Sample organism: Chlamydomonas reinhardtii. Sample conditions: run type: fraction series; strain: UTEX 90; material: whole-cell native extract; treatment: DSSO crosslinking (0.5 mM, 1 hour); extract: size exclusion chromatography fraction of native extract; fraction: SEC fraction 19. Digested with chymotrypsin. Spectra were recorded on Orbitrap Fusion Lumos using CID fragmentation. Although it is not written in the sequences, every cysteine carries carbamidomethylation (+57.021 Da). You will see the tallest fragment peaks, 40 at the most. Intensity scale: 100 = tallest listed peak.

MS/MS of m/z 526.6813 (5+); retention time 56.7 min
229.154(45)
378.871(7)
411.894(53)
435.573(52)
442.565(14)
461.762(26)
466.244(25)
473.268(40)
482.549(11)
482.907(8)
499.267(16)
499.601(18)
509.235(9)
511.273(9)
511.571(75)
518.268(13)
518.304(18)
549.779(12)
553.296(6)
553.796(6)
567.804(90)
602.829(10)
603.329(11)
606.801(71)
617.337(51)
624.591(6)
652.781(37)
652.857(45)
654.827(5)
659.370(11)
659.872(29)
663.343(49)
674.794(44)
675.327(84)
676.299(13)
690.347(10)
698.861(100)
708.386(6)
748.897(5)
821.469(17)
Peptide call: HGRQNTLLDVVAINDSGGVKQASHL
Chance of being right: 90%
Other contenders: n/a
Molecular formula: C111H185N37O37; Precursor error: -1.2 ppm; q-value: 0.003; Precursor neutral mass: 2628.370 Da
Ion assignments:
m/z 698.86: y_14^2
m/z 567.80: b_10^2
m/z 606.80: y_12^2
m/z 411.89: b_11^3
m/z 435.57: b_12^3
m/z 617.34: b_11^2
m/z 663.34: y_13^2
m/z 652.86: b_12^2
m/z 473.27: b_13^3
m/z 466.24: y_14^3
m/z 499.60: y_15^3+i
m/z 821.47: y_8-18
m/z 499.27: y_15^3
m/z 442.57: y_13^3
m/z 518.27: b_9^2
m/z 549.78: y_11^2
m/z 690.35: y_14-17^2
m/z 378.87: b_10^3
m/z 654.83: y_13-17^2